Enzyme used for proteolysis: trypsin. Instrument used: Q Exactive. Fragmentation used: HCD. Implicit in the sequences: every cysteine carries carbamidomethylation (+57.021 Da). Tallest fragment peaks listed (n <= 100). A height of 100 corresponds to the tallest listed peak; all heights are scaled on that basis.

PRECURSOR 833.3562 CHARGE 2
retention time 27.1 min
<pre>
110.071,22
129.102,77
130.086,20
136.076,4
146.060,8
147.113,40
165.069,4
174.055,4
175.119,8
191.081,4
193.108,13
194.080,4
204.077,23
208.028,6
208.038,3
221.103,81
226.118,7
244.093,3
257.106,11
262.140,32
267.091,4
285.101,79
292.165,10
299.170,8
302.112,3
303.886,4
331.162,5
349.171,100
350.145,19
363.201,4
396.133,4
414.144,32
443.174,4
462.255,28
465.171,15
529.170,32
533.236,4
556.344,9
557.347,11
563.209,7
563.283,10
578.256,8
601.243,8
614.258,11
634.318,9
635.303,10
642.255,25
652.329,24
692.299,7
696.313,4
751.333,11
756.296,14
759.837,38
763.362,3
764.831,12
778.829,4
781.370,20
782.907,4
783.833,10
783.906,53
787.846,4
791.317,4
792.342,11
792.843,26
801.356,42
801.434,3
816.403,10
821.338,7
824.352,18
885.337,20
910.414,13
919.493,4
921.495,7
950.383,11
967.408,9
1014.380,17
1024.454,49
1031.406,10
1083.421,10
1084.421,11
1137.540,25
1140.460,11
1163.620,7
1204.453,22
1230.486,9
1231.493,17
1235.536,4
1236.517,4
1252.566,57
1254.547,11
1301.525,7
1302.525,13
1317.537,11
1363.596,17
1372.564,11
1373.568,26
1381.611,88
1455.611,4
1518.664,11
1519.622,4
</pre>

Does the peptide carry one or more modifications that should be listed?
The answer is yes: oxidation on M1 and oxidation to kynurenine on W9.

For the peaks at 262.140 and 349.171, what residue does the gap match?
The two peaks differ by 87.031; this matches serine (S), residue mass 87.032.

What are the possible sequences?
M(ox)HEDINEEW(kyn)ISDK [90%]

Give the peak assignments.
y1	147.113
y2	262.140
y3	349.171
y4	462.255
y5	652.329
y6	781.370
y7	910.414
y8	1024.454
y9	1137.540
y10	1252.566
y11	1381.611
y12	1518.664
y12++	759.837
b2	285.101
b3	414.144
b4	529.170
b5	642.255
b6	756.296
b7	885.337
b7++	443.174
b8	1014.380
b9	1204.453
b10	1317.537
y1-H2O	129.102
y1-NH3	130.086
y3-H2O	331.162
y5-H2O	634.318
y5-NH3	635.303
y6-H2O	763.362
y10-NH3	1235.536
y11-H2O	1363.596
b2-CH4SO	221.103
b2-H2O	267.091
b3-CH4SO	350.145
b3-H2O	396.133
b4-CH4SO	465.171
b5-CH4SO	578.256
b6-CH4SO	692.299
b7-CH4SO	821.338
b8-CH4SO	950.383
b9-CH4SO	1140.460
a2	257.106
a5	614.258
p-CH4SO++	801.356
p-H2O++	824.352
int. NE	244.093
int. NEEW(kyn)	563.209
H immonium	110.071